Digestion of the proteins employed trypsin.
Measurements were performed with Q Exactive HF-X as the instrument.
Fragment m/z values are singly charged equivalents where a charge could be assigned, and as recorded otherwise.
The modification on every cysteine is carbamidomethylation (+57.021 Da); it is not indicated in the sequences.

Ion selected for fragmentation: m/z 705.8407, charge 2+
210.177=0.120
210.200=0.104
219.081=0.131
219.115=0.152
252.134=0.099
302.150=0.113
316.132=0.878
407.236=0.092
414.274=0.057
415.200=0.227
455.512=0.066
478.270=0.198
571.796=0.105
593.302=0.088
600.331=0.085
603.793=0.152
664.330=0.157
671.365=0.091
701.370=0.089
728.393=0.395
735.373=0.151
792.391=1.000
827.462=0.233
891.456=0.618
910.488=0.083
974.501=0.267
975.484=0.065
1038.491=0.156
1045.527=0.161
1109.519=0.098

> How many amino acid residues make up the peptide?
14 amino acid residues.

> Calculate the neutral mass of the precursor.
1409.667 Da, found by subtracting 1.00728 from the m/z and multiplying the difference by 2.

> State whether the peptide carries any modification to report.
Yes, specifically oxidation on M5 and oxidation on M12.

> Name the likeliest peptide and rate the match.
GFPAM[Oxidation]VGAADAM[Oxidation]LK
ID confidence: near certain, 99%
Competing matches: nothing close

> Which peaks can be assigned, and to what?
y_3 (407.236); y_4 (478.270); y_5 (593.302); y_6 (664.330); y_7 (735.373); y_8 (792.391); y_9 (891.456); y_10 (1038.491); y_11 (1109.519); y_12^2+ (603.793); b_3 (302.150); y_4-CH4SO (414.274); y_6-CH4SO (600.331); y_8-CH4SO (728.393); y_9-CH4SO (827.462); y_10-CH4SO (974.501); y_11-CH4SO (1045.527); y_12-CH4SO^2+ (571.796); internal AM[Oxidation] (219.081); internal PAM[Oxidation] (316.132); internal PAM[Oxidation]V (415.200)

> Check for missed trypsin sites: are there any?
None.

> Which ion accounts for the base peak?
Peak at m/z 792.391, assigned y_8: the last 8 residues (GAADAMLK), charge 1+.